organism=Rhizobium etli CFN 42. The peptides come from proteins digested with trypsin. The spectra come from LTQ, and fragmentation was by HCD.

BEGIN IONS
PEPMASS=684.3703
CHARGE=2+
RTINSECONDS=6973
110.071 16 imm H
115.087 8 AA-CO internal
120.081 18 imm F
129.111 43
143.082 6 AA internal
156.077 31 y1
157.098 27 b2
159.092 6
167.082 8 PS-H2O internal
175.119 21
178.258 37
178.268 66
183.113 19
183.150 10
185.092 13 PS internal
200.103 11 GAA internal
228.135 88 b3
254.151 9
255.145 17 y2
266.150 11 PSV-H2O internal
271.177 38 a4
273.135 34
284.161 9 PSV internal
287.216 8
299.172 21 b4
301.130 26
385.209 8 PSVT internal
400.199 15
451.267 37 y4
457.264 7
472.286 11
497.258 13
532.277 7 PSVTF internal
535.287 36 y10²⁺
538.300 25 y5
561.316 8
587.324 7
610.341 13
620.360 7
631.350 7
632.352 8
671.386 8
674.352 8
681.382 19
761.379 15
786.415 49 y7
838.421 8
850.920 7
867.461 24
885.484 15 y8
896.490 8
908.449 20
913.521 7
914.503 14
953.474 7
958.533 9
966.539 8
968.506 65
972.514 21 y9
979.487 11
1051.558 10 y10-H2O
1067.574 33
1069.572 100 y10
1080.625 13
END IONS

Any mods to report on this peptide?
No, none to report.

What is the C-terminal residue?
That is histidine (H).

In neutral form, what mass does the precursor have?
Using (m/z − 1.00728) × 2, the mass is 1366.726 Da.

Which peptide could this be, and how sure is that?
VGAAPSVTFSPVVH - almost certain

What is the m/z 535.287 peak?
For m/z 535.287, the assignment is y10²⁺: the last 10 residues (PSVTFSPVVH), charge 2+.

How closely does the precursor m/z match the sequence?
Compared with the calculated m/z (684.3695), the error amounts to +1.1 ppm.

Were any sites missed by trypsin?
None.

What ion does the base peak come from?
The m/z 1069.572 peak is y10, meaning the last 10 residues (PSVTFSPVVH), charge 1+.